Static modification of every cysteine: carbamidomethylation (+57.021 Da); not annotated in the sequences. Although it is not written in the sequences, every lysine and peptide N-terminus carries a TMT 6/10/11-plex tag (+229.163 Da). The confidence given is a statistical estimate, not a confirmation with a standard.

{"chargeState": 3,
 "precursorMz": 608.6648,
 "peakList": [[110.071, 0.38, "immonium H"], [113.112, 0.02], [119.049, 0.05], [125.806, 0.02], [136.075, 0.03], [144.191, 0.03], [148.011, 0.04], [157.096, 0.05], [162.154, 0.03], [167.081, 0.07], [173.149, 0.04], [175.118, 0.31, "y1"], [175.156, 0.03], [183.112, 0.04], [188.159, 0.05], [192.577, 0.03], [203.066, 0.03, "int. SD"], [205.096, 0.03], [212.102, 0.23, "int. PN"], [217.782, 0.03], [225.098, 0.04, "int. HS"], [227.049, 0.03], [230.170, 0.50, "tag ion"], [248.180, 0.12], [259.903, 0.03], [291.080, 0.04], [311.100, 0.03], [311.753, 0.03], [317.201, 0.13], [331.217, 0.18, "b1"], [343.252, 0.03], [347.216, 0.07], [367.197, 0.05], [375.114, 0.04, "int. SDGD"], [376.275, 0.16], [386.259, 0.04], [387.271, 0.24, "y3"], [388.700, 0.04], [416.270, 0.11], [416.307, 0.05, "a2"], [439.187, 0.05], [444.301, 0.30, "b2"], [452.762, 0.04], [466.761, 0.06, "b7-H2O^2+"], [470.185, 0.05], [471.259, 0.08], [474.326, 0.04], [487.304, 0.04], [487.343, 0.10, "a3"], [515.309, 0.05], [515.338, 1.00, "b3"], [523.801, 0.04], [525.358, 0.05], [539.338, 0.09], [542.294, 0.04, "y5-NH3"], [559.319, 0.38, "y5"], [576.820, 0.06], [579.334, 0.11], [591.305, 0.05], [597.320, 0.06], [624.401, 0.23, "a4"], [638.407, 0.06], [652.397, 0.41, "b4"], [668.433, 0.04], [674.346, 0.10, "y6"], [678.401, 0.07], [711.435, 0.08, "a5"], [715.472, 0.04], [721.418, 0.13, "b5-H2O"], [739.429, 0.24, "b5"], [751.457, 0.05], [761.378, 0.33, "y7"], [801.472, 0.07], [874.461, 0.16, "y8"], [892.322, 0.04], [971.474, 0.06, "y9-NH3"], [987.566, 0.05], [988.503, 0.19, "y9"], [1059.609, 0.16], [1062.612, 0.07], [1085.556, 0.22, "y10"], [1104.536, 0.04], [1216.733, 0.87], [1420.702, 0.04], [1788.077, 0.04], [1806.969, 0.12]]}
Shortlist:
1. TLAHSPNLSDGDLVR | 99%
PTMs: only the fixed ones; Mass error: -0.8 ppm; Explained intensity: 60%; Bonds covered: 12 of 14; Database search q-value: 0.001; Order taken from the database: G11-D12, L13-V14

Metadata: The sample derives from Mus musculus. Experimental condition: strain: C57BL/6J; genotype: wild type. The proteins had been digested by trypsin. Instrument of acquisition: Orbitrap Fusion Lumos.